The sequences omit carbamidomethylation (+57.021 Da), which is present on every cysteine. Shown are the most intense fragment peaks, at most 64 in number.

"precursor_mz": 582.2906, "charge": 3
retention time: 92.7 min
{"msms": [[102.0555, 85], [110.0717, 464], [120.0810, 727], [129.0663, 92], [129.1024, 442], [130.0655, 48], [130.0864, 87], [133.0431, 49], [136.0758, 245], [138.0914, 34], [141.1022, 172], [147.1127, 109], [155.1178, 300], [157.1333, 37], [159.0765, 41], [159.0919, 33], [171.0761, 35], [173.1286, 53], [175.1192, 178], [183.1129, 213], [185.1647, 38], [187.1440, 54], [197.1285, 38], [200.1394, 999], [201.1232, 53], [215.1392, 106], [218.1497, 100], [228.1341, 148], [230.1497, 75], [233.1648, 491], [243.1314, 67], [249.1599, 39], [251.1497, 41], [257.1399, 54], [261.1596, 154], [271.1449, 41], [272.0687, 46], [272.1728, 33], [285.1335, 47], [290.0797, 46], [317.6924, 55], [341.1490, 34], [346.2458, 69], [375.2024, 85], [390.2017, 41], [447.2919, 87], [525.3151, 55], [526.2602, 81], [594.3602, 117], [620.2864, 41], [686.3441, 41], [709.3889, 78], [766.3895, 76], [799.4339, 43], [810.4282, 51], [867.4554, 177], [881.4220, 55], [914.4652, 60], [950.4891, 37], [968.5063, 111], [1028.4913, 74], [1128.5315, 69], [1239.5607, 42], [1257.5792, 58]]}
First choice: NIFIECTGTDFTKAK (confidence 99%)
Intensity explained: 63%
Cleavages seen: 13 of 14
Source protein: Phenylalanine--tRNA ligase beta subunit (FARSB, Q9NSD9)
Position in protein: 250-264
Measured neutral mass: 1743.850 Da
Labelled peaks: 147.11 = y1; 218.15 = y2; 346.25 = y3; 447.29 = y4; 594.36 = y5; 709.39 = y6; 810.43 = y7; 867.46 = y8; 968.51 = y9; 1128.53 = y10; 1257.58 = y11; 228.13 = b2; 375.20 = b3; 129.10 = y1-H2O; 130.09 = y1-NH3; 201.12 = y2-NH3; 950.49 = y9-H2O; 1239.56 = y11-H2O; 620.29 = y11-H2O^2; 200.14 = a2; 159.08 = int. TG; 215.14 = int. IE-CO; 230.15 = int. TK; 233.16 = int. IF-CO; 243.13 = int. IE; 261.16 = int. IF; 272.07 = int. EC-H2O; 290.08 = int. EC; 390.20 = int. FIE; 102.06 = imm E; 120.08 = imm F; 133.04 = imm C(cam)

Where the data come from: Sample from Homo sapiens. The protein sample was treated with trypsin for digestion. Frag. method: HCD.